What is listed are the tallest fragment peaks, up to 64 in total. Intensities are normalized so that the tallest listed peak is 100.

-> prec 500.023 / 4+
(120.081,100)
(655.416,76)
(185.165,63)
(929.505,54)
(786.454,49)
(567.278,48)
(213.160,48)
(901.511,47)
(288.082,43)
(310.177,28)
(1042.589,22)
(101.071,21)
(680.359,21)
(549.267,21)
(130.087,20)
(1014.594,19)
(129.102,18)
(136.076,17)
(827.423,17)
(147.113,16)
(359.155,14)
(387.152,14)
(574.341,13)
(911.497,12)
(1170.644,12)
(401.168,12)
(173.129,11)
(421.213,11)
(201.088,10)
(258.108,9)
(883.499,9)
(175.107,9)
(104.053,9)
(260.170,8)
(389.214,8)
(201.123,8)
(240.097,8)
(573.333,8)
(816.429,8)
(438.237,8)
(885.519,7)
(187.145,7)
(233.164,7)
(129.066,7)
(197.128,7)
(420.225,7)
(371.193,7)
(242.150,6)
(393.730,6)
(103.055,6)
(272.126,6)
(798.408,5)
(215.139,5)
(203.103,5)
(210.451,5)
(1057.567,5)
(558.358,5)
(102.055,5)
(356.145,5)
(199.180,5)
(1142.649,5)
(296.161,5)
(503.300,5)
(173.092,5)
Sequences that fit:
1. LSKRDESIIQFIEQYK - high
Modifications: none
Intensity explained: 54%
Source protein: Glutamate--tRNA ligase (gltX, P22250)
Neutral mass: 1996.063 Da
Ions assigned: [(101.071, "imm Q"), (102.055, "imm E"), (120.081, "imm F"), (129.102, "y1-H2O"), (130.087, "y1-NH3"), (136.076, "imm Y"), (147.113, "y1"), (173.129, "a2"), (201.123, "b2"), (240.097, "int(EQ-H2O)"), (242.150, "int(IQ)"), (258.108, "int(EQ)"), (310.177, "y2"), (371.193, "int(IEQ)"), (420.225, "y3-H2O"), (421.213, "y3-NH3"), (438.237, "y3"), (549.267, "y4-H2O"), (567.278, "y4"), (680.359, "y5"), (798.408, "b7-H2O"), (816.429, "b7"), (827.423, "y6"), (901.511, "a8"), (911.497, "b8-H2O"), (929.505, "b8"), (1014.594, "a9"), (1042.589, "b9"), (1142.649, "a10"), (1170.644, "b10")]

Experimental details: Derived from Bacillus subtilis subsp. subtilis str. 168. Sample conditions: strain: 168. Proteolysis was carried out with trypsin. MS/MS acquired on Q Exactive.